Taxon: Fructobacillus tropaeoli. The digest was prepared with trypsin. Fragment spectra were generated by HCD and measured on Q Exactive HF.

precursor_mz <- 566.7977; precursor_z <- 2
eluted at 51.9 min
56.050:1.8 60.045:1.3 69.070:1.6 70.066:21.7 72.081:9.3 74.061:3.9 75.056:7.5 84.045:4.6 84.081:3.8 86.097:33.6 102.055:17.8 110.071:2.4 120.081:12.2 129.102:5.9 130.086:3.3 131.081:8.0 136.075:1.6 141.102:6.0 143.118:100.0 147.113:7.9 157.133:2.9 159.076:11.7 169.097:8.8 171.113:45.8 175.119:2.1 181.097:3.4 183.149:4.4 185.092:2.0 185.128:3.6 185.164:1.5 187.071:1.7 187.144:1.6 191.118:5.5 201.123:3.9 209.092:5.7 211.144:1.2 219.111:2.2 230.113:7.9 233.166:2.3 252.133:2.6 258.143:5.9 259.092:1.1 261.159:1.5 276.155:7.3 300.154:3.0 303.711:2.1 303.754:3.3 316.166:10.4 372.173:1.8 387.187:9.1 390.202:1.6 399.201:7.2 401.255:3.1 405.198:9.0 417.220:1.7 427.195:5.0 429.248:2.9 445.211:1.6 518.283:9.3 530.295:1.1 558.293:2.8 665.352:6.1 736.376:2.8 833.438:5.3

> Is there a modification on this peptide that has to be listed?
The answer is no.

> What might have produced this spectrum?
GIEPAFIEEK (secure)

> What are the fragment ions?
immonium P 70.07, immonium E-H2O 84.05, immonium K-NH3 84.08, immonium L/I 86.10, immonium E 102.06, immonium F 120.08, y1-H2O 129.10, y1-NH3 130.09, PA-CO internal 141.10, a2 143.12, y1 147.11, PA internal 169.10, b2 171.11, AF-CO internal 191.12, AF internal 219.11, FI-CO internal 233.17, y2-H2O 258.14, EE internal 259.09, FI internal 261.16, y2 276.16, b3 300.15, PAF internal 316.17, IEE internal 372.17, y3-H2O 387.19, FIE internal 390.20, y3 405.20, y7^2+ 417.22, PAFI internal 429.25, EPAF internal 445.21, y4 518.28, PAFIE internal 558.29, y5 665.35, y6 736.38, y7 833.44

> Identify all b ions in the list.
b2 and b3.

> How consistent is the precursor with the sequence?
Theory gives m/z 566.7979; the error is then -0.3 ppm.

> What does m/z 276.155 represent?
Ion: y2. m/z: 276.155. Corresponds to the last 2 residues (EK), charge 1+.

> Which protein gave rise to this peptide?
Acetylornithine deacetylase/Succinyl-diaminopimelate desuccinylase or related deacylase (ArgE) (FTRO_0013150, A0A3F3H6M6), residues 354 to 363.